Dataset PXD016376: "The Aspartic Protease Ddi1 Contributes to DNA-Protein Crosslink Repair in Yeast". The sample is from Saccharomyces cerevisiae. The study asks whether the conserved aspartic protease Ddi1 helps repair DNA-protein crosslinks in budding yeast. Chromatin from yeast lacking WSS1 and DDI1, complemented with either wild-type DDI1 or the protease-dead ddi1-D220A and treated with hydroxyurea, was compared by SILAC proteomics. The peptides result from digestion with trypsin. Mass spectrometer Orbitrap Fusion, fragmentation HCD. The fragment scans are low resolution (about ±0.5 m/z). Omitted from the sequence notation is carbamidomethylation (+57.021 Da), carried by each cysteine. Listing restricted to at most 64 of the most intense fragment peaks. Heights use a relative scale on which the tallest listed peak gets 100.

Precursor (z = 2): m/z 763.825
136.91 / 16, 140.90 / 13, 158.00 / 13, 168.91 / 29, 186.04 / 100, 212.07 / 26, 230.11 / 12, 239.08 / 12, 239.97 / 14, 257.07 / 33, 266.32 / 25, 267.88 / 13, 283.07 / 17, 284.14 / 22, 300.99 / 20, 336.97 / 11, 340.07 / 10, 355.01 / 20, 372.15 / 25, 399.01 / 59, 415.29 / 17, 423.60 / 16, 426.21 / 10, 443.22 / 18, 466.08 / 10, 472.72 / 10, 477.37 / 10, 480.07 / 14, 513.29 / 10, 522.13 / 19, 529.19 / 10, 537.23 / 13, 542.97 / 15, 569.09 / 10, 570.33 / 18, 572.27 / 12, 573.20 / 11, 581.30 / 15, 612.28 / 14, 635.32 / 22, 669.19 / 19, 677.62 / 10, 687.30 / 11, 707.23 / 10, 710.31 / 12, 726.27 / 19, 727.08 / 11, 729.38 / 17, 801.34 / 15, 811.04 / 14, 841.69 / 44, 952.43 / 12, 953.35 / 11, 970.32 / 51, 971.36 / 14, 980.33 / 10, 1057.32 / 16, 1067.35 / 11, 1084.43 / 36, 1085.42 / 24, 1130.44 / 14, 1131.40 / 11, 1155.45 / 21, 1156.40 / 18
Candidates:
1) ANADANEDNNVDEK[Label:13C(6)15N(2)], probability 0.99
PTMs: a heavy SILAC label on K14; Elemental formula: C52[13C]6H91N17[15N]2O29; Intensity explained: 49%; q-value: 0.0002; Protein: Asparagine synthetase [glutamine-hydrolyzing] 2 (ASN2, P49090); Protein's organism: Saccharomyces cerevisiae; Precursor neutral mass: 1525.635 Da; Residues whose order the peaks leave open: A1-N2, E7-D8, N10-V11, E13-K14
Ions assigned:
y2 284.14
y3 399.01
y5 612.28
y6 726.27
y8 970.32
y9 1084.43
y10 1155.45
b2 186.04
b3 257.07
b4 372.15
b5 443.22
b8 801.34
y9-17 1067.35
b3-18 239.08
b3-17 239.97
b4-17 355.01
b5-17 426.21
b7-17 669.19
a2 158.00
a6 529.19
y6 13C 727.08
y8 13C 971.36
y9 13C 1085.42
y10 13C 1156.40